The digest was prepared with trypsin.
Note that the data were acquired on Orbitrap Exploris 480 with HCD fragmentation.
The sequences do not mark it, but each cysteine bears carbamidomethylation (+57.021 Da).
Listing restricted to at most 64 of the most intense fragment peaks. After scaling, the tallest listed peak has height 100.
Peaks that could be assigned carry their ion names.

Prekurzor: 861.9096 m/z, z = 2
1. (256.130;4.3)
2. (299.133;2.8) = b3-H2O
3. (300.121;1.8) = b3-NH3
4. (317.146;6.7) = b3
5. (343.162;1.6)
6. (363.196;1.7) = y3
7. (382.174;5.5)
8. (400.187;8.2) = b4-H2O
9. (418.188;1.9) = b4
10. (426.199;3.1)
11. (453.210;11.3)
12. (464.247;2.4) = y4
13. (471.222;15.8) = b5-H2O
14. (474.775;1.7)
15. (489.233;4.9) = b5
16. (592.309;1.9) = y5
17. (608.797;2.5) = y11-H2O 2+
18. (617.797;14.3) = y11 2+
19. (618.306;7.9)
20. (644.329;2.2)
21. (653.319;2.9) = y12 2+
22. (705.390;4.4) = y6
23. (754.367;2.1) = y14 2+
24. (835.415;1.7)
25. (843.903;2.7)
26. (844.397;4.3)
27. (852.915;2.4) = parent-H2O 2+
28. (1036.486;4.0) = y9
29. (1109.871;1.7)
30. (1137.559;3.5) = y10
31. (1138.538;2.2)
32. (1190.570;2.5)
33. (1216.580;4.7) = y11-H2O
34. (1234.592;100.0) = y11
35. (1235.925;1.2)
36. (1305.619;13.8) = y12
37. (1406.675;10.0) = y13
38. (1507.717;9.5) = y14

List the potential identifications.
1. SQTTAPTTDDLQTSTR: 99%

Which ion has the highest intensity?
The peak at m/z 1234.592 comes from y11, that is, the last 11 residues (PTTDDLQTSTR), charge 1+.

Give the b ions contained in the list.
b3, b4 and b5.